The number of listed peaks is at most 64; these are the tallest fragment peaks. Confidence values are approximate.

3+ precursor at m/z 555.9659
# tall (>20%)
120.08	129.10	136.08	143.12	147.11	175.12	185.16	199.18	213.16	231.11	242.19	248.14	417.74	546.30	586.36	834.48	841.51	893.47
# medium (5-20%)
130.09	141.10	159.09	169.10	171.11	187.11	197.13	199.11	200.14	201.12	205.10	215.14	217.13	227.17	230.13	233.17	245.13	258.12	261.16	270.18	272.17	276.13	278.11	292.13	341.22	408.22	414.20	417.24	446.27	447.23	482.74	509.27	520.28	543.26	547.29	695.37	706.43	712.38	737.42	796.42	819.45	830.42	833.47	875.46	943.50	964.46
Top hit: IVFPTSQPTSVTFGGK - 99%
Calculated mass: 1664.8774 Da | Cleavages seen: 8 of 15 | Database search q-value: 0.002 | From protein: SMP-30/Gluconolactonase/LRE-like region domain-containing protein (PSYICH_LOCUS5848, A0A9P0GCT3) | Protein positions: 186-201 | Organism: Psylliodes chrysocephalus | Neutral mass: 1664.876 Da
Peak identities: 120.08 immonium F; 185.16 a2+; 213.16 b2+; 129.10 y1-H2O+; 893.47 y9+; 147.11 y1+; 261.16 y3+; 509.27 y5+; 695.37 y7+; 447.23 y9++; 187.11 y2-NH3+; 796.42 y8+; 130.09 y1-NH3+; 408.22 y4+; 414.20 internal PTSQ; 875.46 y9-H2O+

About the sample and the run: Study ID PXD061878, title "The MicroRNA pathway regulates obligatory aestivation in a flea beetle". Organism(s): Psylliodes chrysocephalus. Sample details: material: whole body, adult females (pool of 4). Cleaved with trypsin. These are HCD spectra acquired on Q Exactive.